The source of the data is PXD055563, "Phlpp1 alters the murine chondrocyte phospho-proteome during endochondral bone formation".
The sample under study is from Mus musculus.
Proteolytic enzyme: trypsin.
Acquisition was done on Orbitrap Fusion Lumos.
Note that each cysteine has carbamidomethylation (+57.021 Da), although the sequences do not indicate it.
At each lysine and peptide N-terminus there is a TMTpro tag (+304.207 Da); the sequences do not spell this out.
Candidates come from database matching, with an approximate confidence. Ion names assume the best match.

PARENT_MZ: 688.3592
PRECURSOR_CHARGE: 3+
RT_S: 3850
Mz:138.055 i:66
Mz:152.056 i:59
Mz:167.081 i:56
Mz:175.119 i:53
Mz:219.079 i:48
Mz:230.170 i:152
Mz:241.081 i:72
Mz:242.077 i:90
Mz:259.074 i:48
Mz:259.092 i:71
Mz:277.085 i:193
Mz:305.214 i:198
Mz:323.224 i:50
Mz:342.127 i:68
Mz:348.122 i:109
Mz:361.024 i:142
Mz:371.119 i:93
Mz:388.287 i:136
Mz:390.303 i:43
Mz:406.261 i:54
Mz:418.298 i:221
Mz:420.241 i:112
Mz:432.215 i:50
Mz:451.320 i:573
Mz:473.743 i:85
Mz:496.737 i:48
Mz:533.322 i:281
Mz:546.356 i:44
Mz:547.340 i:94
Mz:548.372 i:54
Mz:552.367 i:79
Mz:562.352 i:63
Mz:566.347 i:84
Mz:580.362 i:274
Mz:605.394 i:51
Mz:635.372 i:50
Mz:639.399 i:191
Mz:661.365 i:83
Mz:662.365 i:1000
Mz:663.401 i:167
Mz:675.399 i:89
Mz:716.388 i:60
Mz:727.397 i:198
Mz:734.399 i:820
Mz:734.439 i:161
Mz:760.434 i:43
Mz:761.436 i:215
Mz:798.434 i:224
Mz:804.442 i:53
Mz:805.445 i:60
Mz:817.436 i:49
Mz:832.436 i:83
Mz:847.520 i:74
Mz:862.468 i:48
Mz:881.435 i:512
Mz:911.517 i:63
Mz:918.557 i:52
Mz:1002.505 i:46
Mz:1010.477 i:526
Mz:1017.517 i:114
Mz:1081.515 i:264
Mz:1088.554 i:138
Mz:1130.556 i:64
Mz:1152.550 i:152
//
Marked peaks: 451.320 -> y1 +K, 580.362 -> y2 +E, 727.397 -> y3 +M(+15.99), 798.434 -> y4 +A, 911.517 -> y5 +L, 406.261 -> b1 +T, 734.399 -> b4 +QEA, 881.435 -> b5 +M(+15.99), 1010.477 -> b6 +E, 1081.515 -> b7 +A, 1152.550 -> b8 +A, 562.352 -> y2-18, 663.401 -> y3-64, 734.439 -> y4-64, 847.520 -> y5-64, 918.557 -> y6-64, 716.388 -> b4-18, 817.436 -> b5-64, 1017.517 -> b7-64, 1088.554 -> b8-64, 635.372 -> a3, 219.079 -> internal AM(+15.99), 259.074 -> internal M(+15.99)E-18, 277.085 -> internal M(+15.99)E, 348.122 -> internal EAM(+15.99), 305.214 -> whole tag
Leading candidate: TQEAM(+15.99)EAALAM(+15.99)EK
How sure: very high
Chemical formula: C74[13C]14H149N17[15N]4O30S2 | Monoisotopic mass: 2062.0572 Da | Cleavages seen: 10 of 12 | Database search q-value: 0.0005 | Stretches of unproven order: Q2-A4